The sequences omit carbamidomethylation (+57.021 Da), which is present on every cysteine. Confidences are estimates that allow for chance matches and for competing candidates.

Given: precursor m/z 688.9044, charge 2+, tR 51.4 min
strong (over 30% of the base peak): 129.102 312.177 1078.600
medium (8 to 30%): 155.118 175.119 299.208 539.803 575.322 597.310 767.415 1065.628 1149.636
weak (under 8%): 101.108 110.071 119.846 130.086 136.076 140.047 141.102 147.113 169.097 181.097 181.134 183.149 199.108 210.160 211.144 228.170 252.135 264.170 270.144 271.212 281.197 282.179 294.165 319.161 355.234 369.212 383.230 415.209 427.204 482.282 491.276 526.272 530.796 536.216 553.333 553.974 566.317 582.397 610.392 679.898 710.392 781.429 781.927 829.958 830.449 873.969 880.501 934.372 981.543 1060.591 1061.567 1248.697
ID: KVAPTIGIAVDHR
Match confidence: 99%
Modified residues: none | Mass error: +0.5 ppm | Intensity explained: 77% | Bond coverage: 12 of 12 | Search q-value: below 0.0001 | Source protein: 60S ribosomal protein L13 (NEMVEDRAFT_v1g242697, A7S405) | Species: Nematostella vectensis
Fragment annotation:
- 101.108: a(1)
- 110.071: imm. H
- 141.102: AP-CO internal
- 169.097: AP internal
- 175.119: y(1)
- 181.097: PT-H2O internal
- 199.108: PT internal
- 210.160: b(2)-H2O
- 211.144: b(2)-NH3
- 228.170: b(2)
- 252.135: APT-H2O internal
- 270.144: APT internal
- 271.212: a(3)
- 281.197: b(3)-H2O
- 282.179: b(3)-NH3
- 294.165: y(2)-H2O
- 299.208: b(3)
- 312.177: y(2)
- 355.234: IGIA internal
- 369.212: VAPT internal
- 383.230: APTI internal
- 427.204: y(3)
- 491.276: y(9)(2+)
- 526.272: y(4)
- 530.796: y(10)-H2O(2+)
- 539.803: y(10)(2+)
- 553.333: PTIGIA internal
- 566.317: y(11)-H2O(2+)
- 575.322: y(11)(2+)
- 582.397: a(6)
- 597.310: y(5)
- 610.392: b(6)
- 679.898: prec-H2O(2+)
- 710.392: y(6)
- 767.415: y(7)
- 880.501: y(8)
- 981.543: y(9)
- 1060.591: y(10)-H2O
- 1061.567: y(10)-NH3
- 1065.628: b(11)
- 1078.600: y(10)
- 1149.636: y(11)
- 1248.697: y(12)

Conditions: Material from Nematostella vectensis was analysed. Digestion of the proteins employed trypsin. MS2 spectra: HCD, acquired on Q Exactive.